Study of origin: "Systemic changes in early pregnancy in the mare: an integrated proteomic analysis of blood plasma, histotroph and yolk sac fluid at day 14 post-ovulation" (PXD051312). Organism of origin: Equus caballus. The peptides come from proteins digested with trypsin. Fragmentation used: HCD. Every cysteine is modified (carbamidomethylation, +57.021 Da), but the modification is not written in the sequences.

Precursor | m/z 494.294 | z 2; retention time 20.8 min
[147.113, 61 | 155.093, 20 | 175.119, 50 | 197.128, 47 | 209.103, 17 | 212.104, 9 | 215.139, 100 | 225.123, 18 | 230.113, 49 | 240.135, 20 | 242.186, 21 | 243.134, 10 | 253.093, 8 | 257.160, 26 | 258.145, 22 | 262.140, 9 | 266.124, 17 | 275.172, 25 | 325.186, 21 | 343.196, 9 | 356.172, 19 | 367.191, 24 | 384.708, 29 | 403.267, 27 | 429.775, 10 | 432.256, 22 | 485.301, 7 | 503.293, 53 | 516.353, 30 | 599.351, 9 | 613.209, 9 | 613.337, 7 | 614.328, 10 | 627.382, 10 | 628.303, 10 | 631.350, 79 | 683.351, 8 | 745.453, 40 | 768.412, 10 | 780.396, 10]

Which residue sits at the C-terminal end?
Lysine, written K.

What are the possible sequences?
1) ELTQIKQK | confident, 99%

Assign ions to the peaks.
- 147.113: y1
- 215.139: a2
- 225.123: b2-H2O
- 243.134: b2
- 257.160: y2-H2O
- 258.145: y2-NH3
- 275.172: y2
- 325.186: internal-LTQ-H2O
- 343.196: internal-LTQ
- 403.267: y3
- 429.775: y7++
- 516.353: y4
- 627.382: y5-NH3
- 745.453: y6

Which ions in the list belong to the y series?
y1, y2, y3, y4, y6 and y7.

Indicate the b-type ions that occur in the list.
b2.

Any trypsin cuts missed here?
Yes; the enzyme missed 1, after K6.